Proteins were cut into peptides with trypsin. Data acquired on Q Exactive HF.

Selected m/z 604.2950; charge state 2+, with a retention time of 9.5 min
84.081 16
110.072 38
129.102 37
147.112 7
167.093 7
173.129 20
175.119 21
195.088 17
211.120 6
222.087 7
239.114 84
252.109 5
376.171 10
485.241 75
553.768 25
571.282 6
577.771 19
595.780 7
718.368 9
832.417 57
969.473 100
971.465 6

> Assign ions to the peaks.
imm H: 110.072
y1: 175.119
a2: 211.120
b2: 239.114
internal-HN: 252.109
b3: 376.171
y8++: 485.241
y9++: 553.768
parent-NH3++: 595.780
y6: 718.368
y7: 832.417
y8: 969.473

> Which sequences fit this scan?
THHNDSELVR (confident, 99%)

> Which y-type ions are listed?
y1, y6, y7, y8 and y9.